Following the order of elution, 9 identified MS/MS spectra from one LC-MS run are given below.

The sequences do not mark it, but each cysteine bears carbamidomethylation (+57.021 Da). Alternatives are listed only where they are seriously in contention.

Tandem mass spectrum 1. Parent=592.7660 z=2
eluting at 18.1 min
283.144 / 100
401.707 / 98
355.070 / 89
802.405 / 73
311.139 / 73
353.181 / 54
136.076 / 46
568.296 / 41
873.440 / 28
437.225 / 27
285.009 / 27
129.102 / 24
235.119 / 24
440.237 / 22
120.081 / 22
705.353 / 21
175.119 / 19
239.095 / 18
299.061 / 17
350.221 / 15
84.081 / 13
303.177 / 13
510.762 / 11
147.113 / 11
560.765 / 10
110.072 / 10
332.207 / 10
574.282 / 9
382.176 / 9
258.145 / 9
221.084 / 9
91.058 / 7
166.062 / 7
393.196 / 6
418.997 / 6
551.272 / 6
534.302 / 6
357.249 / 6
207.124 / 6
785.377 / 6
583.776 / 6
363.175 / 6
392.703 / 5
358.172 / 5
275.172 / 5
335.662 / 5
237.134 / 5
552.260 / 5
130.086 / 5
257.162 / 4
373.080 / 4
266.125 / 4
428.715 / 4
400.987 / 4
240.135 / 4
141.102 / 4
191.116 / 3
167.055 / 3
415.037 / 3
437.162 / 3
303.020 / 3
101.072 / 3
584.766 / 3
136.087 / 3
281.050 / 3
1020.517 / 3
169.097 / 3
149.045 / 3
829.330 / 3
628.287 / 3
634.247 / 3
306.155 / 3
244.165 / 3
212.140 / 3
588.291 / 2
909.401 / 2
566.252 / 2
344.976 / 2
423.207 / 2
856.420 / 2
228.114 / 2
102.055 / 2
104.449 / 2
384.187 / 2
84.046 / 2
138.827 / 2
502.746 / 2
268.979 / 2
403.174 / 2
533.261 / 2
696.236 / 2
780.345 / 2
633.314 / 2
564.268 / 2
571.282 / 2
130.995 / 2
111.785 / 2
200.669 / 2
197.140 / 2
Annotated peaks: 147.11 (y1+), 275.17 (y2+), 551.27 (y4+), 780.35 (y6+), 909.40 (y7+), 634.25 (b5+), 129.10 (y1-H2O+), 130.09 (y1-NH3+), 257.16 (y2-H2O+), 258.15 (y2-NH3+), 533.26 (y4-H2O+), 212.14 (b2-CH4SO+), 560.77 (p-CH4SO++), 84.08 (imm K-NH3), 101.07 (imm Q), 102.06 (imm E), 120.08 (imm F)
Best hit: KM[Oxidation]ENDFEQK [highly likely, 90%]

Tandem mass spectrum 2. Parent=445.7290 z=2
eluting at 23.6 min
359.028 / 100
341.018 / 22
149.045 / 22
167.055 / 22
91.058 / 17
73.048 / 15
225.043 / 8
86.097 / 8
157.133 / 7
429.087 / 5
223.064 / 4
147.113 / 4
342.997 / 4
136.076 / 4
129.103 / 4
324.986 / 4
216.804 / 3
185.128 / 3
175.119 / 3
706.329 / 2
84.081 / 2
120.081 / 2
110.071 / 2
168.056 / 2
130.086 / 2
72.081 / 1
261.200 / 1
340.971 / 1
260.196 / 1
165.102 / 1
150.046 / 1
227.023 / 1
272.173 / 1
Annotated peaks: 175.12 (y1+), 706.33 (y6+), 185.13 (b2+), 157.13 (a2+), 72.08 (imm V), 86.10 (imm L/I)
Best hit: ALGQCVSR [highly likely, 85%]; else none of these [less likely, 15%]

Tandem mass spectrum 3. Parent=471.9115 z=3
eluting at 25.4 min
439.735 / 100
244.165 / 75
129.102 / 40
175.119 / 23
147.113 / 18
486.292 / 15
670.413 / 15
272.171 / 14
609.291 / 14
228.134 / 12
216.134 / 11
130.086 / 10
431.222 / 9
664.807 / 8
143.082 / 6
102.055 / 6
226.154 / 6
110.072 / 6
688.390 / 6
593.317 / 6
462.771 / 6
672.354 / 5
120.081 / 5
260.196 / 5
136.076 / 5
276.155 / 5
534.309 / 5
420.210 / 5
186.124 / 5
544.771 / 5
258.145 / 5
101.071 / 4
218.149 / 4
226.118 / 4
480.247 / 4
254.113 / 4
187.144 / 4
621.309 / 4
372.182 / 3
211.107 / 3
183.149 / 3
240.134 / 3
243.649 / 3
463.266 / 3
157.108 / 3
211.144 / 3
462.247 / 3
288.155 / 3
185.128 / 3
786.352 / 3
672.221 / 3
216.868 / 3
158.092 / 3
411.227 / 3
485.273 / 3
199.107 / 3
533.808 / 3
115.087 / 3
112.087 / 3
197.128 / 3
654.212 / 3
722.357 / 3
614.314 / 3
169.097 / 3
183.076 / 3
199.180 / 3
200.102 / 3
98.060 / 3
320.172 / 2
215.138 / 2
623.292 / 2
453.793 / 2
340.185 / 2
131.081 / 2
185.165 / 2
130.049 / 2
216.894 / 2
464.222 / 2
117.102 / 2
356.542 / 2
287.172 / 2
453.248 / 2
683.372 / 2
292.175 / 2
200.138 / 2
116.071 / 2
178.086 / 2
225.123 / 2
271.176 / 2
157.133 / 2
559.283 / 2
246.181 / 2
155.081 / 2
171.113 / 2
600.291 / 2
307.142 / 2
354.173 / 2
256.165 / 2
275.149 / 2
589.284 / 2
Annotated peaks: 147.11 (y1+), 276.16 (y2+), 486.29 (y4+), 243.65 (y4++), 672.35 (y6+), 485.27 (b4+), 614.31 (b5+), 129.10 (y1-H2O+), 130.09 (y1-NH3+), 258.15 (y2-H2O+), 226.12 (b2-NH3+), 354.17 (b3-H2O+), 178.09 (b3-NH3++), 101.07 (imm Q), 102.06 (imm E)
Best hit: NKELEQGEPIEK [highly likely, 90%]

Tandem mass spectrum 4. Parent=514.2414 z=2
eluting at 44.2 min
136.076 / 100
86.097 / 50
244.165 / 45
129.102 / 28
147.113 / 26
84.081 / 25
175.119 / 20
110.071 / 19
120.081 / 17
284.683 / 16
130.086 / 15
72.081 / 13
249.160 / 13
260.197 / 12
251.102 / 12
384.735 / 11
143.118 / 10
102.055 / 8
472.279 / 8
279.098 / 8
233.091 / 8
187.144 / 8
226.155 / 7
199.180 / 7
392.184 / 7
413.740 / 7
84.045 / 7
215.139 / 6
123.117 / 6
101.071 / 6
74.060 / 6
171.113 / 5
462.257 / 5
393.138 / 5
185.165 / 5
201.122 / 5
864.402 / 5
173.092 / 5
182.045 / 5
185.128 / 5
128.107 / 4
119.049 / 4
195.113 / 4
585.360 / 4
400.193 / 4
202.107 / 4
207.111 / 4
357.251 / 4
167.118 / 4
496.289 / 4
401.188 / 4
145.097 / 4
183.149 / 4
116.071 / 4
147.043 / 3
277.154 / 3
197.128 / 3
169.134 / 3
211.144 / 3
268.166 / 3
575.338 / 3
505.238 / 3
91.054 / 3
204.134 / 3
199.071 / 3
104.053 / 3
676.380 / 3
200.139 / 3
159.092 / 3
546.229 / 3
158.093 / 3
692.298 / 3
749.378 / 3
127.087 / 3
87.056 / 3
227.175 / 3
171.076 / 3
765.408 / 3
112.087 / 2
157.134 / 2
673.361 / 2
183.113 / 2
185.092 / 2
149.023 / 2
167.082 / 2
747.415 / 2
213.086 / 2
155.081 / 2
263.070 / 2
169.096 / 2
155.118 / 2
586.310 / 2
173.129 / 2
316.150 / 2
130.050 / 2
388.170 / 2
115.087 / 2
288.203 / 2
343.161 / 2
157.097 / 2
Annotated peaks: 147.11 (y1+), 244.17 (y2+), 357.25 (y3+), 586.31 (y5+), 749.38 (y6+), 864.40 (y7+), 279.10 (b2+), 129.10 (y1-H2O+), 130.09 (y1-NH3+), 226.16 (y2-H2O+), 251.10 (a2+), 505.24 (p-H2O++), 343.16 (internal DNL), 393.14 (internal YDN), 84.08 (imm K-NH3), 86.10 (imm L/I), 87.06 (imm N), 136.08 (imm Y)
Best hit: YDYDNLPK [almost certain, 99%]
Likely also present: QRDYETATLSDIK/3 at m/z 513.93, with 260.20 (y2+), 400.19 (b3+), 462.26 (y4+), 575.34 (y5+), 692.30 (b5+)

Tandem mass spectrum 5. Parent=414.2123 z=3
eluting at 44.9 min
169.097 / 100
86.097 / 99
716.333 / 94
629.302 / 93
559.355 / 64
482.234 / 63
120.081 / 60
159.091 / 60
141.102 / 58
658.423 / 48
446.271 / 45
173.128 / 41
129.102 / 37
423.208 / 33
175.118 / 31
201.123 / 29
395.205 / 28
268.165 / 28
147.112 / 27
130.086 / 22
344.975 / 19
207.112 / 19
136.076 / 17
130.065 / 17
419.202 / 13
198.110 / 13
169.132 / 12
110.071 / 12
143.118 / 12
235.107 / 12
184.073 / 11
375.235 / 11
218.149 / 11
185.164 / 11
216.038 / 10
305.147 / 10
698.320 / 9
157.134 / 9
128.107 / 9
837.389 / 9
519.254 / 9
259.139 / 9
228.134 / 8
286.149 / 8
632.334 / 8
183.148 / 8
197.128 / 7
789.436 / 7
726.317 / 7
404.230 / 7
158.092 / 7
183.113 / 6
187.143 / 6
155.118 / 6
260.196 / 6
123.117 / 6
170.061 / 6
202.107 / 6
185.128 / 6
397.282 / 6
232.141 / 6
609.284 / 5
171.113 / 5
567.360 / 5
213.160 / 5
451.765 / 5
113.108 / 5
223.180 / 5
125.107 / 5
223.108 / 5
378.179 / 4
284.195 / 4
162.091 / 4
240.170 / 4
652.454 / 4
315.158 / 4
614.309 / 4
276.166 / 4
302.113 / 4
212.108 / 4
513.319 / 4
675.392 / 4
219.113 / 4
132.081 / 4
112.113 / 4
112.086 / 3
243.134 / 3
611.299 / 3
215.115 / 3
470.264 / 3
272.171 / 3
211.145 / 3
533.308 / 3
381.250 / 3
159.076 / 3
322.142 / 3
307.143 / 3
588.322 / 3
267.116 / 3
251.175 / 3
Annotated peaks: 147.11 (y1+), 218.15 (y2+), 404.23 (y3+), 519.25 (y4+), 632.33 (y5+), 286.15 (b2+), 423.21 (b3+), 212.11 (b3++), 609.28 (b4+), 305.15 (b4++), 837.39 (b6+), 419.20 (b6++), 129.10 (y1-H2O+), 130.09 (y1-NH3+), 201.12 (y2-NH3+), 86.10 (imm L/I), 110.07 (imm H), 112.09 (imm R-NH3), 159.09 (imm W)
Best hit: REHWLDWAK [almost certain, 99%]

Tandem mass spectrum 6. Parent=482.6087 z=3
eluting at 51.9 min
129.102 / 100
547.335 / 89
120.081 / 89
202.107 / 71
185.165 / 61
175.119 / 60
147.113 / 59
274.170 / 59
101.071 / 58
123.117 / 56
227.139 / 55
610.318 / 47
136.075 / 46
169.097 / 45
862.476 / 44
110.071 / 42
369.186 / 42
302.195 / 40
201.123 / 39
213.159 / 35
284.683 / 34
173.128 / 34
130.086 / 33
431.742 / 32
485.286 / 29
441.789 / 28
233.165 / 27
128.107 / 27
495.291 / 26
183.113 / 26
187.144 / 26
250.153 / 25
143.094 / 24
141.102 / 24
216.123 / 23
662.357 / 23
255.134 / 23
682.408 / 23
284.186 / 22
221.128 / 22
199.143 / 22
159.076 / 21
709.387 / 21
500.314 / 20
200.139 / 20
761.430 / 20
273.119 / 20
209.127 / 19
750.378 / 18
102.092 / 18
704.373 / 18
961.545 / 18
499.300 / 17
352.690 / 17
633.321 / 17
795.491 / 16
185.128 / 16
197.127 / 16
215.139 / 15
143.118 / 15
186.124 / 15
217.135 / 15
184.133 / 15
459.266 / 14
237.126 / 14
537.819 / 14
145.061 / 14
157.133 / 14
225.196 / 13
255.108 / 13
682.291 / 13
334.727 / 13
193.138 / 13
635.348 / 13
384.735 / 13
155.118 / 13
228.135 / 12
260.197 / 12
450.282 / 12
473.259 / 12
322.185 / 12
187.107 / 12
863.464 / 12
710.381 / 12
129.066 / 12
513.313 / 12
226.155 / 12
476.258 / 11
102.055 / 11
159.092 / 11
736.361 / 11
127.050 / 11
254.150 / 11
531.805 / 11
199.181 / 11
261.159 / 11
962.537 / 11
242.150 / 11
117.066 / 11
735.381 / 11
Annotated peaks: 175.12 (y1+), 322.19 (y2+), 450.28 (y3+), 547.34 (y4+), 274.17 (y4++), 662.36 (y5+), 761.43 (y6+), 862.48 (y7+), 431.74 (y7++), 961.55 (y8+), 537.82 (y9++), 145.06 (b2+), 273.12 (b3+), 127.05 (b2-H2O+), 255.11 (b3-H2O+), 117.07 (a2+), 101.07 (imm Q), 120.08 (imm F)
Best hit: GSQVLVTVDPKFR [almost certain, 99%]

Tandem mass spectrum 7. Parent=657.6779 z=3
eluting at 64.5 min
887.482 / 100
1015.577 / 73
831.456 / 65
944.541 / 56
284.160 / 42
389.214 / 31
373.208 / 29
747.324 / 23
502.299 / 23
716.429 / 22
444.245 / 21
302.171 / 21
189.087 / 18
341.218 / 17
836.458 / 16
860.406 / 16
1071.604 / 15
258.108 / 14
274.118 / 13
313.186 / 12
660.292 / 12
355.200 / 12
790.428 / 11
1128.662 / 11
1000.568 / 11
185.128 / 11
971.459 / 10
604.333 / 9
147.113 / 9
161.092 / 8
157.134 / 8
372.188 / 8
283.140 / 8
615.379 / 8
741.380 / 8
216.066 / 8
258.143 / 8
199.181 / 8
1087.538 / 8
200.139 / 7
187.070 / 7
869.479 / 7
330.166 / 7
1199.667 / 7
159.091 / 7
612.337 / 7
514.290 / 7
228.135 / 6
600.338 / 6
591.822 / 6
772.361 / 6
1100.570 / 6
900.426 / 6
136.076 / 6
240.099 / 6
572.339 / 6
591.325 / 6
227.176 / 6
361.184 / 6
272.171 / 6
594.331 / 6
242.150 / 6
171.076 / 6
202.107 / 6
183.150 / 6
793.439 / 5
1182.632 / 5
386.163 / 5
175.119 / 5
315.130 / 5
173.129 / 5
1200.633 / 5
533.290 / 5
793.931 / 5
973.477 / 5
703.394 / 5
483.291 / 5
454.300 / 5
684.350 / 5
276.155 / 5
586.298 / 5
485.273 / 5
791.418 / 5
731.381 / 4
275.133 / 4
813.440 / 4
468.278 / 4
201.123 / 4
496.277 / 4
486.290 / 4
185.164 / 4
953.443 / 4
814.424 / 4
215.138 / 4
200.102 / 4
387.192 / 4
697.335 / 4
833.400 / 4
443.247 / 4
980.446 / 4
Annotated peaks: 147.11 (y1+), 276.16 (y2+), 533.29 (y4+), 604.33 (y5+), 703.39 (y6+), 790.43 (y7+), 887.48 (y8+), 444.25 (y8++), 1000.57 (y9+), 1071.60 (y10+), 1199.67 (y11+), 600.34 (y11++), 793.44 (y14++), 258.11 (b3+), 386.16 (b4+), 772.36 (b7+), 900.43 (b8+), 971.46 (b9+), 258.14 (y2-H2O+), 387.19 (y3-H2O+), 869.48 (y8-H2O+), 1182.63 (y11-NH3+), 591.33 (y11-H2O++), 591.82 (y11-NH3++), 240.10 (b3-H2O+), 953.44 (b9-H2O+), 284.16 (internal PSV), 313.19 (internal IQA), 315.13 (internal GEQ), 355.20 (internal PSVA), 483.29 (internal PSVAK), 612.34 (internal PSVAKE), 159.09 (imm W)
Best hit: AGEQSWIQALPSVAKEEK [almost certain, 99%]

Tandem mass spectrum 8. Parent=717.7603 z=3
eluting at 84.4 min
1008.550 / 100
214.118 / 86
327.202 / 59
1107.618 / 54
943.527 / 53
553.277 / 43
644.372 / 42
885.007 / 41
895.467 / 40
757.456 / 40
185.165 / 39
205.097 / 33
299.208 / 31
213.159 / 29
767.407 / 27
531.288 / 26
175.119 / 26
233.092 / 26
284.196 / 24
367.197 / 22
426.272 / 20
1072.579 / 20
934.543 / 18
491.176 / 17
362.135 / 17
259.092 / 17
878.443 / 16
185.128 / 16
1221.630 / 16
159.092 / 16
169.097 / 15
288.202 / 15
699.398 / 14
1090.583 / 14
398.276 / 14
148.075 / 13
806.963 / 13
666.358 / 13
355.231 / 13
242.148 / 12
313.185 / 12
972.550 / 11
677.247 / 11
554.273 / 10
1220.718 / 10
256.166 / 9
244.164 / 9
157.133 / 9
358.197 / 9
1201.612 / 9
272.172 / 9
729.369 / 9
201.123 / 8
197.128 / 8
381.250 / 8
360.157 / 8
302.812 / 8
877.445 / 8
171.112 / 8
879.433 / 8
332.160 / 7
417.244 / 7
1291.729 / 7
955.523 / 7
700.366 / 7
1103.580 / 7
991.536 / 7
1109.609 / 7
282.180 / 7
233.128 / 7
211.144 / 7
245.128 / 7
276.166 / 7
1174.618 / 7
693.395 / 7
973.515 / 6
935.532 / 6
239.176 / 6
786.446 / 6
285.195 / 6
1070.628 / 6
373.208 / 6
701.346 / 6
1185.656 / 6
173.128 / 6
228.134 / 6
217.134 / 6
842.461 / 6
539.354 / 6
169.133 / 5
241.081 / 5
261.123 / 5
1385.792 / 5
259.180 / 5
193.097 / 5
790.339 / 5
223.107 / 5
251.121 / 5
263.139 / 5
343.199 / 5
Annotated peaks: 175.12 (y1+), 272.17 (y2+), 1185.66 (y10+), 1385.79 (y12+), 693.40 (y12++), 806.96 (y14++), 885.01 (y16++), 934.54 (y17++), 171.11 (b2+), 284.20 (b3+), 539.35 (b6+), 159.09 (imm W)
Best hit: LGLVGVNLSLDGVKSWLKPR [highly likely, 90%]
Likely also present: AAALVLQTIWGYK/2 at m/z 717.41, with 214.12 (b3+), 327.20 (b4+), 367.20 (y3+), 426.27 (b5+), 553.28 (y4+), 666.36 (y5+), 767.41 (y6+), 895.47 (y7+), 1008.55 (y8+), 1107.62 (y9+)

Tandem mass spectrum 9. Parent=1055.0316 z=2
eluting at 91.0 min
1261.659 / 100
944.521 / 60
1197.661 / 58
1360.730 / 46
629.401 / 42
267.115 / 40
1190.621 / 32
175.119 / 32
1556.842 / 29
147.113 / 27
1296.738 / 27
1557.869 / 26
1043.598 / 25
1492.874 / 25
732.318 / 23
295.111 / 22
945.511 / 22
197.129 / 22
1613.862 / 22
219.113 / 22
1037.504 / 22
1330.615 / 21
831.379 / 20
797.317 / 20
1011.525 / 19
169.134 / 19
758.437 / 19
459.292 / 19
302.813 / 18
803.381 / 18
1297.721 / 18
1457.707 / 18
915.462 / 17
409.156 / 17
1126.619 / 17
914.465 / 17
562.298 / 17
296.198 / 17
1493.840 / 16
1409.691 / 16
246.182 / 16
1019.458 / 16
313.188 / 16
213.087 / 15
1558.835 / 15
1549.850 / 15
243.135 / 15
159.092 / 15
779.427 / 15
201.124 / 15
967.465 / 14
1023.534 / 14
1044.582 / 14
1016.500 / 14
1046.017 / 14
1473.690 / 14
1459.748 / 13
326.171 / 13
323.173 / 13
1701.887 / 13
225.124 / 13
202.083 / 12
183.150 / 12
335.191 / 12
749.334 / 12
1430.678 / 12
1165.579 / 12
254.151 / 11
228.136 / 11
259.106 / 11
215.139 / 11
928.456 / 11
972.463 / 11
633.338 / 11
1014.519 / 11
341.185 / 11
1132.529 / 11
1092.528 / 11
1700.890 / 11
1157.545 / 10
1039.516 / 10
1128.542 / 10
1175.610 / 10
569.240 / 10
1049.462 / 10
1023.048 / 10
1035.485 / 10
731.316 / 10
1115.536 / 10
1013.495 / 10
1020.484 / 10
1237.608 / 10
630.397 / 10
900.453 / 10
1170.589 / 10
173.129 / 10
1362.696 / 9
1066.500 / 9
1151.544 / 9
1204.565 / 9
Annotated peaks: 147.11 (y1+), 246.18 (y2+), 459.29 (y4+), 629.40 (y6+), 758.44 (y7+), 944.52 (y8+), 1043.60 (y9+), 1190.62 (y10+), 1261.66 (y11+), 1360.73 (y12+), 1556.84 (y14+), 1613.86 (y15+), 1700.89 (y16+), 295.11 (b2+), 409.16 (b3+), 749.33 (b7+), 1126.62 (y10-CH4SO+), 1197.66 (y11-CH4SO+), 1296.74 (y12-CH4SO+), 731.32 (b7-H2O+), 831.38 (b8-NH3+), 1049.46 (b10-NH3+), 1473.69 (b14-CH4SO+), 267.12 (a2+), 1046.02 (p-H2O++), 254.15 (internal GPV), 259.11 (internal NSG), 296.20 (internal PVV), 313.19 (internal NVV), 159.09 (imm W), 1701.89 (y16+ 13C)
Best hit: YMNSGPVVAM[Oxidation]VWEGLNVVK [almost certain, 99%]

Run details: The sample originates from Mus musculus. Protein cleavage by trypsin. Fragmentation = HCD.